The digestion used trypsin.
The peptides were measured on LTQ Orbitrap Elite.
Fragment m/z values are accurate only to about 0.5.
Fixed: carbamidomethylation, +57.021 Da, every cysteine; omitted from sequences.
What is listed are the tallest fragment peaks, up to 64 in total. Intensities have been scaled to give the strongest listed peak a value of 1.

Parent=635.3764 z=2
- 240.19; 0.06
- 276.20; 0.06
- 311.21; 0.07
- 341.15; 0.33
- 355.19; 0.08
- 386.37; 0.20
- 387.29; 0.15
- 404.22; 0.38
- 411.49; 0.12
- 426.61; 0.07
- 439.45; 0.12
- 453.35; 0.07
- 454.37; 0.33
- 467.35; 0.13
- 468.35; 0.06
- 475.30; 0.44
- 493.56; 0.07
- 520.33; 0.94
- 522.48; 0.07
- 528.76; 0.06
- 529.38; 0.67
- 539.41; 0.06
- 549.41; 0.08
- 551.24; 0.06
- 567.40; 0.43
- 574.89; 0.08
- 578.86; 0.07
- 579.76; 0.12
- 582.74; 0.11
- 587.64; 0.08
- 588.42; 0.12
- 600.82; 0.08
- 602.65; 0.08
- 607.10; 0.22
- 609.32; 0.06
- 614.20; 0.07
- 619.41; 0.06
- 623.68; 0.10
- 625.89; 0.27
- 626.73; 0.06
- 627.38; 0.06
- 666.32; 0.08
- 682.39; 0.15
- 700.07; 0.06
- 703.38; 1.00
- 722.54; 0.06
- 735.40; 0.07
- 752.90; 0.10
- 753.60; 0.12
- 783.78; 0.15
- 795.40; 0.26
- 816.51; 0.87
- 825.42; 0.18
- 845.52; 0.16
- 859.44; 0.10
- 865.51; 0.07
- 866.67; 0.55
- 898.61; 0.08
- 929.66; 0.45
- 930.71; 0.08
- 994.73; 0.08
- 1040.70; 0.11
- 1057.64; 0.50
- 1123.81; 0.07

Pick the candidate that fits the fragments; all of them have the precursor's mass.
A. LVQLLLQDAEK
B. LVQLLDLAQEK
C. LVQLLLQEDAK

B = LVQLLDLAQEK.

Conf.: confident, 99%
Peak identities:
276.20  y2
404.22  y3
475.30  y4
588.42  y5
703.38  y6
816.51  y7
929.66  y8
1057.64  y9
529.38  y9(2+)
578.86  y10(2+)
341.15  b3
454.37  b4
567.40  b5
682.39  b6
795.40  b7
866.67  b8
994.73  b9
1123.81  b10
549.41  b5-H2O
539.41  a5
930.71  y8 isotope